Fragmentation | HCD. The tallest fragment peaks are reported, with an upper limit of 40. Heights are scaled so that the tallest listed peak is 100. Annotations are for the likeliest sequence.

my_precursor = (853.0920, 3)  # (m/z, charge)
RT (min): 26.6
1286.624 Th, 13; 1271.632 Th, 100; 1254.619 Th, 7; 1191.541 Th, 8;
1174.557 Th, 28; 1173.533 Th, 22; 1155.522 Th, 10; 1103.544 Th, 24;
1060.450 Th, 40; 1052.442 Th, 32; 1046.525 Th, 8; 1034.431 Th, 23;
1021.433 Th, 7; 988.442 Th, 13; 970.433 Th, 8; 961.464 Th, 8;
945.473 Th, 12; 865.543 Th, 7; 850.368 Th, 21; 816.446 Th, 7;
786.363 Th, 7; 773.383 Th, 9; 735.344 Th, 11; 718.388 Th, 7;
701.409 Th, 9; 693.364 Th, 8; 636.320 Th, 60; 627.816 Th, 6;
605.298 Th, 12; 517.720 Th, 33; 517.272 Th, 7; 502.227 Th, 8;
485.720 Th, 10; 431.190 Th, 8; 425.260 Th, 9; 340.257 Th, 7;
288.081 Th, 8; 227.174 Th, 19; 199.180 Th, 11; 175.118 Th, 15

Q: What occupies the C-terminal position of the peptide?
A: Arginine (R).

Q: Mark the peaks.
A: 175.12 -> y1 | 199.18 -> internal LL-CO | 227.17 -> internal LL | 288.08 -> internal GDD | 425.26 -> y3 | 627.82 -> y11-NH3²⁺ | 636.32 -> y11²⁺ | 701.41 -> y5 | 773.38 -> b7 | 816.45 -> y6 | 945.47 -> y7 | 1046.53 -> y8 | 1060.45 -> b10 | 1103.54 -> y9 | 1155.52 -> b11-H2O | 1173.53 -> b11 | 1254.62 -> y11-NH3 | 1271.63 -> y11 | 1286.62 -> b12

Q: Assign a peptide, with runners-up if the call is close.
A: (ac)-PFADATKGDDLLPAGTEDYIHIR
Estimated confidence: 0.90
Other candidates: PFADATK(ac)GDDLLPAGTEDYIHIR (confidence 0.05)
The site of the modification is ambiguous.

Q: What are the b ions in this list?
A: b7, b10, b11 and b12.